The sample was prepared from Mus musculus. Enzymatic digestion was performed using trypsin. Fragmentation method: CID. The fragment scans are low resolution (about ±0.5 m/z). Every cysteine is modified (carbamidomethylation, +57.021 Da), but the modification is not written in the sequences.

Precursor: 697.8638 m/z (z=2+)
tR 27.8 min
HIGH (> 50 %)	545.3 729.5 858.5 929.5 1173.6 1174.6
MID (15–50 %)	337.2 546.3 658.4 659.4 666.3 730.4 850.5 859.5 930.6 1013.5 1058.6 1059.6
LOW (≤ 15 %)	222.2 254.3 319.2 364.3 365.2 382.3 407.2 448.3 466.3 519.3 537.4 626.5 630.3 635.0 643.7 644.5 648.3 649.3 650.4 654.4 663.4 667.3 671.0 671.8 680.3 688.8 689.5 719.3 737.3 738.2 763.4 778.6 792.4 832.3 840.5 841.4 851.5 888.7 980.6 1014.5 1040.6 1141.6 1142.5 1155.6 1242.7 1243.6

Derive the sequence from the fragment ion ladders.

The precursor m/z of 697.8638 at charge 2+ translates to a neutral mass of 1393.713 Da.

y ladder, starting at 19.018 for water plus a proton, read from the C-terminus:
y? 254.3: +235.3 = an unresolved gap
y? 382.3: +128.0 = K/Q
y? 545.3: +163.0 = Y
y? 658.4: +113.1 = L/I
y? 729.5: +71.1 = A
y? 858.5: +129.0 = E
y? 929.5: +71.0 = A
y? 1058.6: +129.1 = E
y? 1173.6: +115.0 = D
MH+ minus the last y ion: 221.1 = an unresolved gap

b series (read from the N-terminus; start 1.007, a proton):
b? 222.2: +221.2 = an unresolved gap
b? 337.2: +115.0 = D
b? 466.3: +129.1 = E
b? 537.4: +71.1 = A
b? 666.3: +128.9 = E
b? 737.3: +71.0 = A
b? 850.5: +113.2 = L/I
b? 1013.5: +163.0 = Y
b? 1141.6: +128.1 = K/Q
b? 1242.7: +101.1 = T
Remaining mass between the last b ion and MH+ - H2O: 134.0 = an unresolved gap

Together the steps give (221.2 Da)DEAEALY(K/Q)T(134.0 Da), with each open stretch written as its mass. Read L as L or I.

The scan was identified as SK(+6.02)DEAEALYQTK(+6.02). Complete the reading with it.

The gap of 221.2 is SK(+6.02), calculated 221.147.
The gap of 134.0 is K(+6.02), calculated 134.115.
Whole peptide: calculated 1393.713 Da, measured 1393.713.

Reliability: very strong, 99%
Annotated peaks:
- 222.2: b2
- 254.3: y2
- 319.2: b3-H2O
- 337.2: b3
- 364.3: y3-H2O
- 365.2: y3-NH3 or y6^2+
- 382.3: y3
- 448.3: b4-H2O
- 466.3: b4
- 519.3: b5-H2O
- 537.4: b5
- 545.3: y4
- 546.3: y4 isotope
- 648.3: b6-H2O
- 654.4: y11^2+
- 658.4: y5
- 659.4: y5 isotope
- 666.3: b6
- 667.3: b6 isotope
- 688.8: prec-H2O^2+
- 719.3: b7-H2O
- 729.5: y6
- 730.4: y6 isotope
- 737.3: b7
- 738.2: b7 isotope
- 832.3: b8-H2O
- 840.5: y7-H2O
- 850.5: b8
- 851.5: b8 isotope
- 858.5: y7
- 859.5: y7 isotope
- 929.5: y8
- 930.6: y8 isotope
- 1013.5: b9
- 1014.5: b9 isotope
- 1040.6: y9-H2O
- 1058.6: y9
- 1059.6: y9 isotope
- 1141.6: b10
- 1142.5: b10 isotope
- 1155.6: y10-H2O
- 1173.6: y10
- 1174.6: y10 isotope
- 1242.7: b11
- 1243.6: b11 isotope